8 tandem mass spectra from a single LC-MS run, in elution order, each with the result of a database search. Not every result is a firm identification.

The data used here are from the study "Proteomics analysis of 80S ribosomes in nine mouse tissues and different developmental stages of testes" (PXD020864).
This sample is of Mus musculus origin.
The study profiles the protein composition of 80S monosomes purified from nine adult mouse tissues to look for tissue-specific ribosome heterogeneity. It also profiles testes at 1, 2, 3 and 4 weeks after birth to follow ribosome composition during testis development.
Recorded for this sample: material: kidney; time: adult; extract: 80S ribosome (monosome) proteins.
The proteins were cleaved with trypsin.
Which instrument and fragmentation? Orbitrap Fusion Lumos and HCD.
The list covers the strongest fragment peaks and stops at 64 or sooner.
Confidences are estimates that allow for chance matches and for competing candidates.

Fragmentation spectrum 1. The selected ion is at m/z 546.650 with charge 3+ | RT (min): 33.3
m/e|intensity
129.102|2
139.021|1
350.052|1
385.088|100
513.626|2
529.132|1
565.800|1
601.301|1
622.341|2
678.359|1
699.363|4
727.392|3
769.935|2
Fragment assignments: y_10++ at 622.34; y_13++ at 769.94; y_13+++ at 513.63; y_9++ at 565.80
Putative peptide: VLT[Dehydrated]VINQTQKENLR
Confidence: outside chance
Other candidates: none

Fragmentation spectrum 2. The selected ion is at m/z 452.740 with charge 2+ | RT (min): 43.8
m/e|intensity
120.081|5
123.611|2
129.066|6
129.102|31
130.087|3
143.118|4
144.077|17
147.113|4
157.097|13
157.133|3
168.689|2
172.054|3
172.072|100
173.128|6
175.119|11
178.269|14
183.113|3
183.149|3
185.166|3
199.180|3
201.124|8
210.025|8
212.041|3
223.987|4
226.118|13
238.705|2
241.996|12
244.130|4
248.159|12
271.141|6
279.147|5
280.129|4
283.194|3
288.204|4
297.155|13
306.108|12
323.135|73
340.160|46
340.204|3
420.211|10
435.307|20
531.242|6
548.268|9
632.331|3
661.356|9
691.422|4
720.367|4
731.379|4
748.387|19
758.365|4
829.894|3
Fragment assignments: a_1 at 129.10; y_7 at 748.39; b_1 at 157.10; b_2-H2O at 226.12; y_2 at 248.16; y_4 at 420.21; y_6 at 661.36; y_5 at 548.27; y_5-NH3 at 531.24; b_2 at 244.13; y_1 at 147.11; b_7 at 758.37; y_1-NH3 at 130.09
Putative peptide: [Carbamyl]-LSLQGDTK
Confidence: probable
Other candidates: none

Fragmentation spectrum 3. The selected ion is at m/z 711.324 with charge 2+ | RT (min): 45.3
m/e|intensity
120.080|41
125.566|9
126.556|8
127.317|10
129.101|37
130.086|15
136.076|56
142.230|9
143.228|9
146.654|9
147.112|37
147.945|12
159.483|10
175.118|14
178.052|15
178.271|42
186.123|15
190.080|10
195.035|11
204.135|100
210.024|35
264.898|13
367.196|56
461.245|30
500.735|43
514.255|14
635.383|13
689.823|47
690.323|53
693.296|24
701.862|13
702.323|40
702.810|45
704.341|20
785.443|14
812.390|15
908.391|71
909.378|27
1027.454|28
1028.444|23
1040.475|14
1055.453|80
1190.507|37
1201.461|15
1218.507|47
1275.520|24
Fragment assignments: y_2 at 204.14; b_9 at 1055.45; b_8 at 908.39; y_3 at 367.20; Y immonium at 136.08; b_10 at 1218.51; p-NH3++ at 702.81; F immonium at 120.08; p-H2O++ at 702.32; y_1-H2O at 129.10; y_1 at 147.11; a_9 at 1027.45; b_11 at 1275.52; b_6 at 693.30; y_1-NH3 at 130.09; y_2-H2O at 186.12; y_9-NH3 at 1040.48; a_2 at 190.08
Putative peptide: [Carbamyl]-SSFRGDTNFYGK
Confidence: outside chance
Other candidates: none

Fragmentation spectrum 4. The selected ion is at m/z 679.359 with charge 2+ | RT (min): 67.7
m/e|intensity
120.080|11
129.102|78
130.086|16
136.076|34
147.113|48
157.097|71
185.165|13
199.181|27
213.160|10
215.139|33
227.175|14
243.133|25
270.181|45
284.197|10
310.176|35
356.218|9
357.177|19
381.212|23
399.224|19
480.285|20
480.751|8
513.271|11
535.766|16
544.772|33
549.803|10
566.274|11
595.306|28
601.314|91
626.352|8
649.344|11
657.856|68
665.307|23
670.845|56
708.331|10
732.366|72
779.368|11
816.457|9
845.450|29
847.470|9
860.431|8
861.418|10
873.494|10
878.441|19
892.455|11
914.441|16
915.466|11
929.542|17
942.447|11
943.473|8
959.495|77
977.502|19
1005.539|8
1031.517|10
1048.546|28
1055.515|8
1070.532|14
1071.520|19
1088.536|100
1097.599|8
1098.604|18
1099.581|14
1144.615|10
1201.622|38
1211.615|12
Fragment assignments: y_9 at 1088.54; y_10++ at 601.31; a_1 at 129.10; y_8 at 959.50; y_6 at 732.37; b_1 at 157.10; p-NH3++ at 670.85; y_1 at 147.11; b_2 at 270.18; y_10 at 1201.62; y_2 at 310.18; Y immonium at 136.08; y_9++ at 544.77; internal-IE-CO at 215.14; y_7 at 845.45; y_5 at 595.31; b_9 at 1048.55; internal-IE at 243.13; y_3 at 381.21; y_4 at 480.29; b_8 at 977.50; internal-IEN at 357.18; y_9-NH3 at 1071.52; b_3 at 399.22; b_7 at 878.44; y_9-H2O++ at 535.77; y_1-NH3 at 130.09; y_9-H2O at 1070.53; b_10 at 1211.62; b_4 at 513.27; b_7-NH3 at 861.42; b_9-NH3 at 1031.52; b_5 at 626.35; b_7-H2O at 860.43
Putative peptide: [Carbamyl]-IIENLHDVAYK
Confidence: probable
Other candidates: none

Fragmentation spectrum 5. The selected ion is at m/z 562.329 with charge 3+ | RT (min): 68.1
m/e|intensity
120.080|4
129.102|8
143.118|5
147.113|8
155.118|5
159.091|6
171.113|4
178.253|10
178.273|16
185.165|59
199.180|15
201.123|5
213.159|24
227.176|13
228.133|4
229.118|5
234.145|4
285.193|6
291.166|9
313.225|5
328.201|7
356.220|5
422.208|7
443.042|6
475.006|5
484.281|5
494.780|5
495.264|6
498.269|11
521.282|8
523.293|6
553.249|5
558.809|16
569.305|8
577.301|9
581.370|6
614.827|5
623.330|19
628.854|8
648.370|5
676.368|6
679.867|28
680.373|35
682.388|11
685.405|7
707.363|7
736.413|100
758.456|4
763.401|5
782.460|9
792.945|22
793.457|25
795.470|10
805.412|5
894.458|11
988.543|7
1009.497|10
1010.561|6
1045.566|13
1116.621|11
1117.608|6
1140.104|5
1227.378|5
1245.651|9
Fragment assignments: y_14++ at 736.41; a_2 at 185.17; y_13++ 13C at 680.37; y_13++ at 679.87; b_2 at 213.16; y_15++ at 792.95; y_12++ at 623.33; y_11++ at 558.81; internal-LL-CO at 199.18; internal-LL at 227.18; y_10 at 1045.57; y_11 at 1116.62; y_12 at 1245.65; y_3 at 291.17; y_1-H2O at 129.10; y_1 at 147.11; y_9 at 988.54; y_4 at 422.21; y_10++ at 523.29; internal-DL-CO at 201.12; internal-DL at 229.12; y_7 at 763.40; internal-LLE at 356.22; y_9++ at 494.78; y_12-NH3++ at 614.83; y_6 at 648.37; y_2 at 234.15
Putative peptide: VLLLEAGPKDLLMGSK selected as M+1
Confidence: secure
Other candidates: none

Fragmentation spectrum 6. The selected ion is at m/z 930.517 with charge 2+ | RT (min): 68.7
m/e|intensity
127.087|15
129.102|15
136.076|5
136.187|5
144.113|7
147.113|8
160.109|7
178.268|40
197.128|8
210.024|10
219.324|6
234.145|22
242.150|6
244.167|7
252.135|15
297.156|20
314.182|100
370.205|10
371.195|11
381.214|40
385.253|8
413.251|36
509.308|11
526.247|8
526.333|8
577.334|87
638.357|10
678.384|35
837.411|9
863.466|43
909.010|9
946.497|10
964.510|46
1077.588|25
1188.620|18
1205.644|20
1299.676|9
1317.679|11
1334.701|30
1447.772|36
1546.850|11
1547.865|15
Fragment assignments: b_3 at 314.18; y_5 at 577.33; y_9 at 964.51; y_8 at 863.47; y_3 at 381.21; y_13 at 1447.77; b_4 at 413.25; y_6 at 678.38; y_12 at 1334.70; y_10 at 1077.59; y_2 at 234.15; y_11 at 1205.64; b_3-NH3 at 297.16; y_11-NH3 at 1188.62; y_14 13C at 1547.87; y_1-H2O at 129.10; b_5-NH3 at 509.31; y_14 at 1546.85; internal-LEQ at 371.20; y_12-NH3 at 1317.68; y_9-H2O at 946.50; b_6-NH3 at 638.36; b_5 at 526.33; internal-PV at 197.13; a_4 at 385.25; y_1 at 147.11; internal-QL at 242.15
Putative peptide: AAK[Carbamyl]VLEQLTGQTPVFSK
Confidence: favoured
Other candidates: [Carbamyl]-AAKVLEQLTGQTPVFSK (outside chance)

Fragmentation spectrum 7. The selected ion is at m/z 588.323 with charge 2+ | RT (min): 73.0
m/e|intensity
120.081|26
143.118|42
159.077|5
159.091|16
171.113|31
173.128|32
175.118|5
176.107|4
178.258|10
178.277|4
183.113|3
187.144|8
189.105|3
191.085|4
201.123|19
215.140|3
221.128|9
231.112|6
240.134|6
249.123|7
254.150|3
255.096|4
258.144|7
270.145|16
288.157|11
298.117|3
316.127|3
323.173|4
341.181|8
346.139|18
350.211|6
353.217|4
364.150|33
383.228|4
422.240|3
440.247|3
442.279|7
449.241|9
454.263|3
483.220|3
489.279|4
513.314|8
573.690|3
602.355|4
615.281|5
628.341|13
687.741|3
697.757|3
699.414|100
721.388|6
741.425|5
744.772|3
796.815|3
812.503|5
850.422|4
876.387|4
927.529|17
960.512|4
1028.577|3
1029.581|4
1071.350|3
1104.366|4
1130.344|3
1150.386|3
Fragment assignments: y_6 at 699.41; b_3 at 364.15; internal-IS-CO at 173.13; F immonium at 120.08; internal-IS at 201.12; b_3-H2O at 346.14; y_8 at 927.53; a_2 at 221.13; b_2 at 249.12; y_6++ at 350.21; b_2-H2O at 231.11; y_7 at 812.50; y_1 at 175.12; y_5 at 602.36; y_4 at 489.28; internal-IS-H2O at 183.11; y_9 at 1028.58
Putative peptide: FTDIPISNIR
Confidence: secure
Other candidates: none

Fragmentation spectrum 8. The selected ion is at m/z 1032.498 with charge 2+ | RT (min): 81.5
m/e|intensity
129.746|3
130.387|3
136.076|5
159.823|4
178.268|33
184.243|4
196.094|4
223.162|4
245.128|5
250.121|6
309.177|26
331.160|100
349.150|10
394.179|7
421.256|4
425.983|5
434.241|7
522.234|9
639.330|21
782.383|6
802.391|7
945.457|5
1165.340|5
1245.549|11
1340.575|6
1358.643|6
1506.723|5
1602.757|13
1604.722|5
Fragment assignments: y_13 at 1602.76; y_10 at 1245.55; y_4 at 522.23; y_3 at 394.18; y_11 at 1358.64; y_6 at 782.38; Y immonium at 136.08; y_7 at 945.46
Putative peptide: AIGGYPFLN[Deamidated]GQYFIQC[Carbamidomethyl]SK
Confidence: favoured
Other candidates: AIGGYPFLNGQ[Deamidated]YFIQC[Carbamidomethyl]SK (outside chance)